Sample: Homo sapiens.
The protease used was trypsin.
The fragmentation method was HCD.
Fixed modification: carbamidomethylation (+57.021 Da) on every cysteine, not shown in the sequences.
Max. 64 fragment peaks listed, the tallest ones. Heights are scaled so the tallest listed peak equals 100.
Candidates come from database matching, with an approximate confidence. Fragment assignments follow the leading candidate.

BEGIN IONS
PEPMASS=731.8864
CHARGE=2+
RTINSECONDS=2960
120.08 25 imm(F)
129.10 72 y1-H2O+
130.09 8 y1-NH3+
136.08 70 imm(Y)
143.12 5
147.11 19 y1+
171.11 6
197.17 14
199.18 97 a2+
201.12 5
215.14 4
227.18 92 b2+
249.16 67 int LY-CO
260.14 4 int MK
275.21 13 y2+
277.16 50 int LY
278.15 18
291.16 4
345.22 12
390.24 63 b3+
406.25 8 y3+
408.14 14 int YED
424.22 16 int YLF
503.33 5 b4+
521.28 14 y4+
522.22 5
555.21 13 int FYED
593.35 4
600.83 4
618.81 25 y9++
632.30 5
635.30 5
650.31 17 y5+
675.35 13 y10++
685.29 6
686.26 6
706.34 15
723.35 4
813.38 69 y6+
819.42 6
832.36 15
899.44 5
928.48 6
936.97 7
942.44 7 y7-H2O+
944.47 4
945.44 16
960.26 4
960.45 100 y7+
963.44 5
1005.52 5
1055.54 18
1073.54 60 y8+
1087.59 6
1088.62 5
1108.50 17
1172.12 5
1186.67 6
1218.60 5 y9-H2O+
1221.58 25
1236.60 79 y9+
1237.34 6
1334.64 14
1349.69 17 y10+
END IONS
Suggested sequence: ILYLFYEDMKK (firm)
Modified residues: none; Matched intensity: 78%; Bond coverage: 10 of 10; From protein: Sulfotransferase 1C4 (SULT1C4, O75897); Protein's organism: Homo sapiens; Order taken from the database: none